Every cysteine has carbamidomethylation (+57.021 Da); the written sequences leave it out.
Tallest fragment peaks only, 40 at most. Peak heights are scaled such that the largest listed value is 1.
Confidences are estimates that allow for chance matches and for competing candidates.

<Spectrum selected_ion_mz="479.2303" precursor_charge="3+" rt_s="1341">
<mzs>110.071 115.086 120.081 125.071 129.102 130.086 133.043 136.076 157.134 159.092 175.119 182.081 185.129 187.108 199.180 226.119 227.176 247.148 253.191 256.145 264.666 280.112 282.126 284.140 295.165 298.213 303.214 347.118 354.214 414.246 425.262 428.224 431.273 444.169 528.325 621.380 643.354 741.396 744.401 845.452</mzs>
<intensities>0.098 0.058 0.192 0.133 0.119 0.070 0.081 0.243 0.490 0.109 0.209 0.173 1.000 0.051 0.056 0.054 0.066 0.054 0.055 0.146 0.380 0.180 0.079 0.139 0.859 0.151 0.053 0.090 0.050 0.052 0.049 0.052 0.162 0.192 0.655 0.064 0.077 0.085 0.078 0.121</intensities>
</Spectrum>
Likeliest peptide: PWCFTTDPQKR - good
Molecular formula: C64H94N18O18S | Intensity explained: 38% | Backbone bonds with an ion: 9 of 10
Marked peaks: 120.081 -> immonium F, 133.043 -> immonium C(cam), 159.092 -> immonium W, 175.119 -> y1+, 256.145 -> a2+, 264.666 -> y4++, 284.140 -> b2+, 303.214 -> y2+, 354.214 -> int PQK, 414.246 -> y3-NH3+, 431.273 -> y3+, 444.169 -> b3+, 528.325 -> y4+, 643.354 -> y5+, 744.401 -> y6+, 845.452 -> y7+

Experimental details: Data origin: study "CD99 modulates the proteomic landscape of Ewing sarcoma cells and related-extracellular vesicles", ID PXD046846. Organism of origin: Homo sapiens. The protease used was trypsin. Spectra from Q Exactive.